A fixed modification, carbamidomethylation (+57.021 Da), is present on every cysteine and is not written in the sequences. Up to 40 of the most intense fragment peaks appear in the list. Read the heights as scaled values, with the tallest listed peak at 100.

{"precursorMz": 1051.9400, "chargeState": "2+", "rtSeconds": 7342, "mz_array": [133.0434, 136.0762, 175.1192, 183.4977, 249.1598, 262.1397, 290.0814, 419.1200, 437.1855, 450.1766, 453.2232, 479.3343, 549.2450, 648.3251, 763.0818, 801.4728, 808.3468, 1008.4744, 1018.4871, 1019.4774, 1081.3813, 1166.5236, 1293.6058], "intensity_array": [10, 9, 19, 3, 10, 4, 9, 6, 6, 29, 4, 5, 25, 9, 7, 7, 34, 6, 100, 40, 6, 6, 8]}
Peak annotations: 1018.4871: y8+, 808.3468: y6+, 450.1766: y3+, 549.2450: y4+, 175.1192: y1+, 249.1598: a2+, 133.0434: immonium C(cam), 136.0762: immonium Y, 290.0814: CE internal, 437.1855: b3+
Proposed sequence: LYCEEDQM[+15.9949]PICVVCDR, strong
Molecular formula: C85H135N23O31S4; Calculated mass: 2101.8577 Da; Error: +3.7 ppm; Intensity explained: 70%; Bonds covered: 6 of 15; Order not shown by the fragments: L1-C3, E4-M8, P9-I10, C11-V12, C14-D15

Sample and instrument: organism=Homo sapiens. Recorded for this sample: strain: HEK293T; material: cells; method: Q Exactive, data-dependent MS/MS. Digestion of the proteins employed trypsin. How were the ions fragmented? By HCD.